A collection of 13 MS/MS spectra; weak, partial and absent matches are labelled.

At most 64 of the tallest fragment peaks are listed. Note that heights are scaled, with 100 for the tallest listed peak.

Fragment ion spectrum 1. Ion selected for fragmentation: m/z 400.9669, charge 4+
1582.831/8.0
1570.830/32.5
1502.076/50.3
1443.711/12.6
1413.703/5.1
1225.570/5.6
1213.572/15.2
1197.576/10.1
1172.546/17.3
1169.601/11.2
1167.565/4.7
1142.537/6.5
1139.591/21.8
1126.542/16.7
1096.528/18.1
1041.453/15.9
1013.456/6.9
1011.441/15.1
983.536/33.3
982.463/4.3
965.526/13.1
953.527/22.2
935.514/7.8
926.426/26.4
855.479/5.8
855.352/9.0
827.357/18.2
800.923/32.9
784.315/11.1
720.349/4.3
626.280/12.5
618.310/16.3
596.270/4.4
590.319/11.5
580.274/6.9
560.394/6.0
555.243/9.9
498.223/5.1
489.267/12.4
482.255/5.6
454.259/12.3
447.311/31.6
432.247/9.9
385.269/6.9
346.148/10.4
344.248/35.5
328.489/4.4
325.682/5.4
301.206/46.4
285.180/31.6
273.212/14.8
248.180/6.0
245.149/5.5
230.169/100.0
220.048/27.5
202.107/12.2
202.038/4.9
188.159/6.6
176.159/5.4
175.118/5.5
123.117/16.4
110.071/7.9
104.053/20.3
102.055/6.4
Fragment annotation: no ion series assigned
Suggested sequence: unidentified

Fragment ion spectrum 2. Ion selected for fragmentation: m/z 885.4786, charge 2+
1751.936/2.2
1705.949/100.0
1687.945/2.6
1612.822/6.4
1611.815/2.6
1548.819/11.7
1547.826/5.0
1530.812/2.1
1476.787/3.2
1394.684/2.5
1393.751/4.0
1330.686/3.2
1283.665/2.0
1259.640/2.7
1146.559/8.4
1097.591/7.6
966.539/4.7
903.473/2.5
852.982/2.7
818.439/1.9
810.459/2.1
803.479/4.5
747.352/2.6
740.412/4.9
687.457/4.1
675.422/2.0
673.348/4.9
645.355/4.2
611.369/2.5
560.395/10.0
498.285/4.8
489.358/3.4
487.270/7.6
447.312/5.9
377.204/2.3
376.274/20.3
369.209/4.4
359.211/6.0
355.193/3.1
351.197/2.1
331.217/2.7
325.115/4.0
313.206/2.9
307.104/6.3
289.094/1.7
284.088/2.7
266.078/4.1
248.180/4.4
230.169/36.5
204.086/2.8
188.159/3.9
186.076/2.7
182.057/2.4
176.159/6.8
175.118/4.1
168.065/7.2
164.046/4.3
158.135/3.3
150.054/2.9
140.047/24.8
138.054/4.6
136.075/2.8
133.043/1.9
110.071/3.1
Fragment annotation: 376.274 is y_1, 489.358 is y_2, 687.457 is y_4, 1097.591 is y_7, 1283.665 is y_8, 359.211 is b_1, 487.270 is b_2, 673.348 is b_3, 966.539 is y_6-H2O, 331.217 is a_1, 645.355 is a_3, 110.071 is imm H, 133.043 is imm C(cam), 230.169 is intact tag
Suggested sequence: [+229.1629]-EQWP[+15.9949]HC[+57.0215]PTIK[+229.1629] [doubtful, 35%]; or something else [leaning, 65%]

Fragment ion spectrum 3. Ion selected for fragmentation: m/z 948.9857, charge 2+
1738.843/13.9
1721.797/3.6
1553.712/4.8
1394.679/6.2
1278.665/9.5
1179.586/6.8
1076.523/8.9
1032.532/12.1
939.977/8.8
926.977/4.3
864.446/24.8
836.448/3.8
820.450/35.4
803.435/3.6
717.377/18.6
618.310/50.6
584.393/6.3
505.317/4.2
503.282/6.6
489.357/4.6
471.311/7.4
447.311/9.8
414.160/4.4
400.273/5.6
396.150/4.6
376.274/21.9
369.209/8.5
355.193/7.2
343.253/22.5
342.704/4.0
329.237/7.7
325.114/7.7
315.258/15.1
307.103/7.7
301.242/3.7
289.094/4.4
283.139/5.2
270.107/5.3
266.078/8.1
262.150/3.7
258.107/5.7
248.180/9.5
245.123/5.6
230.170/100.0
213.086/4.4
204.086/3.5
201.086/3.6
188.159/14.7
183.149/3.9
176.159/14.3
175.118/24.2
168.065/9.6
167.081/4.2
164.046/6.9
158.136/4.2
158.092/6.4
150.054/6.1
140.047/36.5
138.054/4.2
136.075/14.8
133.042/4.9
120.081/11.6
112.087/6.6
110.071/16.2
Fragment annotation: 175.118 is y_1, 262.150 is y_2, 820.450 is y_8, 1032.532 is y_10, 1179.586 is y_11, 1278.665 is y_12, 1553.712 is y_14, 343.253 is b_1, 503.282 is b_2, 618.310 is b_3, 717.377 is b_4, 864.446 is b_5, 1076.523 is b_7, 158.092 is y_1-NH3, 245.123 is y_2-NH3, 315.258 is a_1, 836.448 is a_5, 939.977 is parent-NH3^2, 270.107 is int PDG, 112.087 is imm R-NH3, 120.081 is imm F, 133.042 is imm C(cam), 230.170 is intact tag
Suggested sequence: [+229.1629]-LC[+57.0215]DVFPDGSSTLISR picked at isotope +1 [fairly confident, 90%]
Modifications: a TMT 6/10/11-plex tag on the N-terminus and carbamidomethylation on C2
Theoretical neutral mass: 1894.9662 Da
Bonds covered: 8 of 14

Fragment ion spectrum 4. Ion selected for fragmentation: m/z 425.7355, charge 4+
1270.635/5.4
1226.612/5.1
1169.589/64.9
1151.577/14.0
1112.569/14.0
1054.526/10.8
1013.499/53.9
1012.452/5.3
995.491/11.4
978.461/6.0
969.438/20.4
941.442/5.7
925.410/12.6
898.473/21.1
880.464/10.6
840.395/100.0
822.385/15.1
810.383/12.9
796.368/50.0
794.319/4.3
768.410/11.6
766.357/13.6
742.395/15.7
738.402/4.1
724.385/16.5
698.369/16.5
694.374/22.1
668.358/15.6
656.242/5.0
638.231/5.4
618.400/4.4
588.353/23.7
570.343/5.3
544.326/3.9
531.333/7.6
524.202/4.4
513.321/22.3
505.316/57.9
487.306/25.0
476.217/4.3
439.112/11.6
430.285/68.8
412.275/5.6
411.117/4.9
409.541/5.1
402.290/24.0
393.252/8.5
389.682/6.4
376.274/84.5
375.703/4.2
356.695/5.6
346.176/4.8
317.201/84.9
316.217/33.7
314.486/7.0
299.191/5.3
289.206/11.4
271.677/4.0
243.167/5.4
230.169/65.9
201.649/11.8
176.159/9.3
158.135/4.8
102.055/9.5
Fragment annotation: 376.274 is y_1, 505.316 is y_2, 618.400 is y_3, 1013.499 is y_6, 1112.569 is y_7, 1169.589 is y_8, 1270.635 is y_9, 317.201 is b_1, 430.285 is b_2, 531.333 is b_3, 588.353 is b_4, 840.395 is b_6, 969.438 is b_7, 487.306 is y_2-H2O, 995.491 is y_6-H2O, 1151.577 is y_8-H2O, 412.275 is b_2-H2O, 513.321 is b_3-H2O, 570.343 is b_4-H2O, 822.385 is b_6-H2O, 289.206 is a_1, 402.290 is a_2, 941.442 is a_7, 411.117 is int TGVD[+37.9469], 439.112 is int GVD[+37.9469]E, 102.055 is imm E, 230.169 is intact tag
Suggested sequence: [+229.1629]-SLTGVDEILEK[+229.1629] with a calcium ion in place of two protons (+37.947 Da) (unlocalised) [fairly confident, 90%]

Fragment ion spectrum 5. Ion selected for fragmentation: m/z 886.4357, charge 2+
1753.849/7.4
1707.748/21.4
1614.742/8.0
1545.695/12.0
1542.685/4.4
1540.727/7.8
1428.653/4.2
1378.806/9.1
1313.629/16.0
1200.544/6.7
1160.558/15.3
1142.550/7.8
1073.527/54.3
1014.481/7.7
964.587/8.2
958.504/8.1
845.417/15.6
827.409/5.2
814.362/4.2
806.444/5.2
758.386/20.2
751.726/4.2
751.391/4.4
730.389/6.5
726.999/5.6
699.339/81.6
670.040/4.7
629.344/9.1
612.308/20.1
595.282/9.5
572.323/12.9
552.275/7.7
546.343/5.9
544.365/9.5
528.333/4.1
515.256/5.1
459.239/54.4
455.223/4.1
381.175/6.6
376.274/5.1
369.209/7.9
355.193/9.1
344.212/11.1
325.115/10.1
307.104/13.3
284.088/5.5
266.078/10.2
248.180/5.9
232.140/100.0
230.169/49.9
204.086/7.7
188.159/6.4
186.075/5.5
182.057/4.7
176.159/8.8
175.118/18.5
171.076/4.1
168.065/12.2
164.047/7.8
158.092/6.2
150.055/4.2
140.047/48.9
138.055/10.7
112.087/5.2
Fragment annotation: 175.118 is y_1, 232.140 is y_2, 515.256 is y_5, 612.308 is y_6, 699.339 is y_7, 814.362 is y_8, 1014.481 is y_10, 1200.544 is y_12, 1313.629 is y_13, 1428.653 is y_14, 344.212 is b_1, 459.239 is b_2, 572.323 is b_3, 629.344 is b_4, 758.386 is b_5, 845.417 is b_6, 958.504 is b_7, 1073.527 is b_8, 1160.558 is b_9, 1540.727 is b_13, 158.092 is y_1-NH3, 595.282 is y_6-NH3, 455.223 is y_9-H2O^2, 827.409 is b_6-H2O, 1142.550 is b_9-H2O, 730.389 is a_5, 381.175 is int PPAD, 112.087 is imm R-NH3, 230.169 is intact tag
Suggested sequence: [+229.1629]-NDLGESIDSPPADGR [confident, 99%]
Modifications: a TMT 6/10/11-plex tag on the N-terminus
Theoretical neutral mass: 1770.8587 Da
Bonds covered: 12 of 14

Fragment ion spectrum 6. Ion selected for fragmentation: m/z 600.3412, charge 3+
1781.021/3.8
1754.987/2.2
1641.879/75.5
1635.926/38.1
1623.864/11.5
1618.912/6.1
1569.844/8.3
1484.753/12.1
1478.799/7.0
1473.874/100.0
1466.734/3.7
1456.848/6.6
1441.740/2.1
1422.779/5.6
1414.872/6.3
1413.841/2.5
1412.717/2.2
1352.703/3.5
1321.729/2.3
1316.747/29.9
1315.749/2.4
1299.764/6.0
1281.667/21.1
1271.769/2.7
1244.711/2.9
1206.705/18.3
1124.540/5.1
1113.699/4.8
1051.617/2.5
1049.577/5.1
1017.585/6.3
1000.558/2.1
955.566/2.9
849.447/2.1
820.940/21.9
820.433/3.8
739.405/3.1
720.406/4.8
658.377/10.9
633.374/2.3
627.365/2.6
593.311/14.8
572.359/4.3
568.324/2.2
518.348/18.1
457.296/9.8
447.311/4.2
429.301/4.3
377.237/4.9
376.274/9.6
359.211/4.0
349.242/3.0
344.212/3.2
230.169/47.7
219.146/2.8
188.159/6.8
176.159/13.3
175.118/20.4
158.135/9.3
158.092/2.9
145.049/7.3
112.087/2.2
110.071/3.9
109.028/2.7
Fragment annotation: 376.274 is y_1, 447.311 is y_2, 518.348 is y_3, 633.374 is y_4, 720.406 is y_5, 849.447 is y_6, 1206.705 is y_7, 1321.729 is y_8, 1422.779 is y_9, 377.237 is b_1, 593.311 is b_3, 1281.667 is b_7, 1352.703 is b_8, 429.301 is y_2-H2O, 349.242 is a_1, 230.169 is intact tag
Suggested sequence: [+229.1629]-FTDK[+229.1629]ESDAAK[+229.1629] [confident, 99%]
Modifications: a TMT 6/10/11-plex tag on the N-terminus, a TMT 6/10/11-plex tag on K4 and a TMT 6/10/11-plex tag on K10
Theoretical neutral mass: 1798.0081 Da
Bonds covered: 9 of 9

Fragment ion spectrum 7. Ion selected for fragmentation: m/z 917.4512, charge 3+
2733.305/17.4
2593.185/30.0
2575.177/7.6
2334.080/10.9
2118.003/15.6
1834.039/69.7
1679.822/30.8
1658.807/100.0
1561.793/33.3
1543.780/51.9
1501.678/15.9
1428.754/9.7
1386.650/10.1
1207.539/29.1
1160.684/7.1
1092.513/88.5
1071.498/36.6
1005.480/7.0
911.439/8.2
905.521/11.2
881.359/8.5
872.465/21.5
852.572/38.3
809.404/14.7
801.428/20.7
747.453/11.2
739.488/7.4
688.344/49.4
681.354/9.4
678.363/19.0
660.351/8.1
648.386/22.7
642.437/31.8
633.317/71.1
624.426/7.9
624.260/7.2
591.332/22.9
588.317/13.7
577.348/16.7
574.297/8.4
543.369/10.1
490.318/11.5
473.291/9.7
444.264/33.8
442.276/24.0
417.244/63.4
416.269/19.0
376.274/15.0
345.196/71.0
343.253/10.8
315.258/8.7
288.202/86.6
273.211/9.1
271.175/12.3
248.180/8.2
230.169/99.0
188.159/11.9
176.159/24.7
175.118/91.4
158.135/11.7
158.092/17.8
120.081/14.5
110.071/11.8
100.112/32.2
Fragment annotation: 175.118 is y_1, 288.202 is y_2, 417.244 is y_3, 633.317 is y_5, 1005.480 is y_9, 1092.513 is y_10, 1207.539 is y_11, 1679.822 is y_13, 345.196 is b_1, 444.264 is b_2, 591.332 is b_3, 678.363 is b_4, 809.404 is b_5, 1071.498 is b_7, 1428.754 is b_8, 1543.780 is b_9, 1658.807 is b_10, 2118.003 is b_15, 2334.080 is b_17, 158.092 is y_1-NH3, 271.175 is y_2-NH3, 660.351 is b_4-H2O, 416.269 is a_2, 911.439 is parent-H2O^3, 473.291 is int DK[+229.1629], 588.317 is int DK[+229.1629]D, 120.081 is imm F, 230.169 is intact tag
Suggested sequence: [+229.1629]-DVFSMFDK[+229.1629]DN[+0.9840]SGSIDTDELR [fairly confident, 90%]
Modifications: a TMT 6/10/11-plex tag on the N-terminus, a TMT 6/10/11-plex tag on K8 and deamidation on N10
Theoretical neutral mass: 2749.3158 Da
Bonds covered: 14 of 19

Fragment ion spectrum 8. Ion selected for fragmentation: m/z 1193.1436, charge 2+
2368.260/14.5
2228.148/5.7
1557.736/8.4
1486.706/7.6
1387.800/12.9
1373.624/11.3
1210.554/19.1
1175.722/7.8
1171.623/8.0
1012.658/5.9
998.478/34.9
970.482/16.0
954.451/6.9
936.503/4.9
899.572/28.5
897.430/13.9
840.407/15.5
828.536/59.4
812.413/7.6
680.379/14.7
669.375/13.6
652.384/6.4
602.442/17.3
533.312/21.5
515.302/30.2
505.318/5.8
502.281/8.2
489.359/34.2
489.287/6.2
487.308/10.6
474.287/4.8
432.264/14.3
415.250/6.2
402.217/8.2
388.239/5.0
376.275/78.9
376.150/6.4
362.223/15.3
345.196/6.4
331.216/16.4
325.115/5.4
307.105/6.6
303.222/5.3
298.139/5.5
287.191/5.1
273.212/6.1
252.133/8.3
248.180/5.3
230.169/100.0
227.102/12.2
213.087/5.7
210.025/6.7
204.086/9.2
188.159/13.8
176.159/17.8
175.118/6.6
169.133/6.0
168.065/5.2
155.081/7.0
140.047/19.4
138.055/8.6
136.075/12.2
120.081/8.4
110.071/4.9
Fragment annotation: 376.275 is y_1, 489.359 is y_2, 415.250 is b_2, 502.281 is b_3, 273.212 is a_1, 474.287 is a_3, 136.075 is imm Y, 230.169 is intact tag
Suggested sequence: [+229.1629]-ANSPYSQTLEGVQQYLK[+229.1629] picked at isotope +1 [doubtful, 25%]; or something else [leaning, 75%]

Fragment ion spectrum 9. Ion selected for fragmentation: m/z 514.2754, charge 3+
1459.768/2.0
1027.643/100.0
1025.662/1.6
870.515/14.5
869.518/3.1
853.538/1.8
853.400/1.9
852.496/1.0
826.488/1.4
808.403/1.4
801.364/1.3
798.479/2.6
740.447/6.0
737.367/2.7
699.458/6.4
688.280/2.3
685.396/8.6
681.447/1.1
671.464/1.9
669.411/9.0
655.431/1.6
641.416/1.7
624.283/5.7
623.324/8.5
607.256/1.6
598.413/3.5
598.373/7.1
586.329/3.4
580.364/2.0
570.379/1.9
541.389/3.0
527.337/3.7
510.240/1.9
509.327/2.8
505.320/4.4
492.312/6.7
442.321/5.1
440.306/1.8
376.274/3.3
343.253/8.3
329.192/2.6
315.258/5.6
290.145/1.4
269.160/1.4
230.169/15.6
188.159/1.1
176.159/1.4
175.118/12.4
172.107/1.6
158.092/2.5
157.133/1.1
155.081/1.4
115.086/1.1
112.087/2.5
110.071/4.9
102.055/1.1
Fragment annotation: 175.118 is y_1, 290.145 is y_2, 688.280 is y_5, 801.364 is y_6, 440.306 is b_2, 527.337 is b_3, 598.373 is b_4, 669.411 is b_5, 740.447 is b_6, 853.538 is b_7, 158.092 is y_1-NH3, 510.240 is y_4-CH4SO, 624.283 is y_5-CH4SO, 737.367 is y_6-CH4SO, 808.403 is y_7-CH4SO, 509.327 is b_3-H2O, 580.364 is b_4-H2O, 570.379 is a_4, 641.416 is a_5, 110.071 is imm H, 112.087 is imm R-NH3, 230.169 is intact tag
Suggested sequence: [+229.1629]-PISAAALNM[+15.9949]HDR [fairly confident, 95%]
Modifications: a TMT 6/10/11-plex tag on the N-terminus and oxidation on M9
Theoretical neutral mass: 1539.8031 Da
Bonds covered: 8 of 11

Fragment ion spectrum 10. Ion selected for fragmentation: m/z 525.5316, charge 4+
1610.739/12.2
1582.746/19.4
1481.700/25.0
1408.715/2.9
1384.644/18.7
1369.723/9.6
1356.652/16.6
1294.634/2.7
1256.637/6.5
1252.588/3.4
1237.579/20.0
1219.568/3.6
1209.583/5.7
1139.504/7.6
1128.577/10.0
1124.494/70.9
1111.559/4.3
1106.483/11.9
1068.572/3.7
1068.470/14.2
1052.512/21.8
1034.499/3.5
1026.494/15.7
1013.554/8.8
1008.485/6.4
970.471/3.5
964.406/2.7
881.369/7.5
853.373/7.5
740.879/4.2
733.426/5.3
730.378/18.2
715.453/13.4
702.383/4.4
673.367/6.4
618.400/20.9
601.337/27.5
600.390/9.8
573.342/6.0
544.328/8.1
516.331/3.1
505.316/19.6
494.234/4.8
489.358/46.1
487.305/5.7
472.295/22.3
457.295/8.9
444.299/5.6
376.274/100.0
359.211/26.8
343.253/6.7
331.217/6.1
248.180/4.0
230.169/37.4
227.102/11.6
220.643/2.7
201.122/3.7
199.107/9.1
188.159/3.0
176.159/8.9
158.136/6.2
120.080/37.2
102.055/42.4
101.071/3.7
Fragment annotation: 376.274 is y_1, 489.358 is y_2, 618.400 is y_3, 715.453 is y_4, 1128.577 is y_7, 1256.637 is y_8, 1369.723 is y_9, 359.211 is b_1, 472.295 is b_2, 601.337 is b_3, 730.378 is b_4, 1124.494 is b_7, 1237.579 is b_8, 1384.644 is b_9, 1481.700 is b_10, 1610.739 is b_11, 600.390 is y_3-H2O, 1111.559 is y_7-NH3, 740.879 is y_10-H2O^2, 1106.483 is b_7-H2O, 1219.568 is b_8-H2O, 331.217 is a_1, 444.299 is a_2, 573.342 is a_3, 702.383 is a_4, 1209.583 is a_8, 1356.652 is a_9, 1582.746 is a_11, 199.107 is int PE-CO, 227.102 is int PE, 101.071 is imm Q, 102.055 is imm E, 120.080 is imm F, 230.169 is intact tag
Suggested sequence: [+229.1629]-ELEELQDLFPEIK[+229.1629] with a potassium ion in place of a proton (+37.956 Da); the site is not settled [fairly confident, 90%]

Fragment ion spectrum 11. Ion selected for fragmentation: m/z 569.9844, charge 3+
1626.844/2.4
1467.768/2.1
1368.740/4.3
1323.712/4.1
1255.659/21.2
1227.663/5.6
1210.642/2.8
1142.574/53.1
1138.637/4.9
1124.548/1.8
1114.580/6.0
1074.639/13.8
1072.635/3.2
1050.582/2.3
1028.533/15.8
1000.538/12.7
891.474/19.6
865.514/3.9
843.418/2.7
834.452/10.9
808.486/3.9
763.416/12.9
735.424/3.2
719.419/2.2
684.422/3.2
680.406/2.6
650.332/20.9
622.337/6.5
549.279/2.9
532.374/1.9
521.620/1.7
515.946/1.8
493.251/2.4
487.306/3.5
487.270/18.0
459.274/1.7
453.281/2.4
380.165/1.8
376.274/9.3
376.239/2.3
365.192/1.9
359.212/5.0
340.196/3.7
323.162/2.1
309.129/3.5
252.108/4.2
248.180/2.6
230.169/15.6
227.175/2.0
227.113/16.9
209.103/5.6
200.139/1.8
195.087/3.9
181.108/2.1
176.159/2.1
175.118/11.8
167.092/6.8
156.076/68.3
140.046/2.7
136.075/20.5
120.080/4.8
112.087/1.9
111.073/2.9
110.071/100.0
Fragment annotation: 156.076 is y_1, 227.113 is y_2, 340.196 is y_3, 453.281 is y_4, 680.406 is y_6, 359.212 is b_1, 487.270 is b_2, 650.332 is b_3, 763.416 is b_4, 834.452 is b_5, 891.474 is b_6, 1028.533 is b_7, 1142.574 is b_8, 1255.659 is b_9, 1368.740 is b_10, 209.103 is y_2-H2O, 459.274 is a_2, 622.337 is a_3, 735.424 is a_4, 1000.538 is a_7, 1114.580 is a_8, 1227.663 is a_9, 167.092 is int GH-CO, 195.087 is int GH, 227.175 is int LL, 252.108 is int HN, 309.129 is int GHN, 365.192 is int HNL, 380.165 is int AGHN, 110.071 is imm H, 136.075 is imm Y, 230.169 is intact tag, 111.073 is imm H 13C
Suggested sequence: [+229.1629]-EQYLAGHNLLLAH [confident, 99%]
Modifications: a TMT 6/10/11-plex tag on the N-terminus
Theoretical neutral mass: 1706.9307 Da
Bonds covered: 12 of 12

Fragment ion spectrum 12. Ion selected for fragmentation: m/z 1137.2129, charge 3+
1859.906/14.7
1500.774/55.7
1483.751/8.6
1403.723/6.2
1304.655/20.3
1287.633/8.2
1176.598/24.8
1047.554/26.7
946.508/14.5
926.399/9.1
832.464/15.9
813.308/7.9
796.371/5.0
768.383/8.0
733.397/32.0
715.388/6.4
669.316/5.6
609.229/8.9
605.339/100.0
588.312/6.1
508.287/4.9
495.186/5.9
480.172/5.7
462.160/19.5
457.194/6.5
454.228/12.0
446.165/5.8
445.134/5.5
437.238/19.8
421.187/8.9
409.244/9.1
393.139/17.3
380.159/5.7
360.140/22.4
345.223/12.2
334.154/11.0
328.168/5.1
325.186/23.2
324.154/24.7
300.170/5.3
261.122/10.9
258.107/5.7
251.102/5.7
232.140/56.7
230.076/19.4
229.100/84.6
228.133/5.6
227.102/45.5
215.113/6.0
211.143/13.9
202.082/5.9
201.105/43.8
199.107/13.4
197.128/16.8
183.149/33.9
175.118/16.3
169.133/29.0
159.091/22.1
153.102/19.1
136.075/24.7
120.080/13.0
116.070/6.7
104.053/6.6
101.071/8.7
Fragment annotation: 175.118 is y_1, 232.140 is y_2, 345.223 is y_3, 508.287 is y_4, 605.339 is y_5, 733.397 is y_6, 832.464 is y_7, 946.508 is y_8, 1047.554 is y_9, 1176.598 is y_10, 1304.655 is y_11, 1403.723 is y_12, 1500.774 is y_13, 1859.906 is y_16, 230.076 is b_2, 393.139 is b_3, 480.172 is b_4, 926.399 is b_7, 215.113 is y_2-NH3, 588.312 is y_5-NH3, 1287.633 is y_11-NH3, 1483.751 is y_13-NH3, 462.160 is b_4-H2O, 609.229 is b_5-H2O, 202.082 is a_2, 169.133 is int PV-CO, 183.149 is int PI-CO, 197.128 is int PV, 199.107 is int TP, 201.105 is int PM-CO, 211.143 is int PI, 227.102 is int PE, 228.133 is int VQ, 229.100 is int PM, 251.102 is int YS, 258.107 is int QE, 261.122 is int PY, 300.170 is int WL, 324.154 is int PEP, 325.186 is int PVQ, 328.168 is int MPV, 334.154 is int FW, 360.140 is int PMM, 421.187 is int SFW, 437.238 is int PEPI, 454.228 is int PVQE, 457.194 is int PMMP, 669.316 is int PVQETN, 101.071 is imm Q, 104.053 is imm M, 120.080 is imm F, 136.075 is imm Y, 159.091 is imm W
Suggested sequence: NDYSFWLSTPEPIPMMPVQETNVQPYIGR [confident, 99%]
Modifications: none
Theoretical neutral mass: 3408.6159 Da
Bonds covered: 18 of 28

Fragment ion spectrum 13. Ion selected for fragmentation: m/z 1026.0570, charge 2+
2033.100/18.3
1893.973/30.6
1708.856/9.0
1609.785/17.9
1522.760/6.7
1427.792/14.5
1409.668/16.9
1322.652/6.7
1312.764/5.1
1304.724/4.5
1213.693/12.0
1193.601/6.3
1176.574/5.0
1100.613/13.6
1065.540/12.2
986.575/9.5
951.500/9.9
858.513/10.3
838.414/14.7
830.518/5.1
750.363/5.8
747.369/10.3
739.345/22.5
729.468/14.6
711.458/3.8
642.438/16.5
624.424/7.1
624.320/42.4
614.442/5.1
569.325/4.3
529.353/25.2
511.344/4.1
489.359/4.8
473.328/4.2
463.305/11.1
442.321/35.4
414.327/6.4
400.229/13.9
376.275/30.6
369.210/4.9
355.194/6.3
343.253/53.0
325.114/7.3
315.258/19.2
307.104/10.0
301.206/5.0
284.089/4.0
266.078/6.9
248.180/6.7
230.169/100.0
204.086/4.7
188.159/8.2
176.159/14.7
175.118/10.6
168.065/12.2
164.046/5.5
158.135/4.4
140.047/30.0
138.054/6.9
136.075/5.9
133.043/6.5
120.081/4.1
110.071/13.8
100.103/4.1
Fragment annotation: no ion series assigned
Suggested sequence: none found

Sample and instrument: The sample is from Nematostella vectensis. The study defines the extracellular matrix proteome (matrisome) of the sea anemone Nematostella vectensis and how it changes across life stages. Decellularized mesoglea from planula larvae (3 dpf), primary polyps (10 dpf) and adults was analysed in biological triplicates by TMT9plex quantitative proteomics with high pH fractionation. Digestion protease: trypsin. The mass spectrometer was Q Exactive.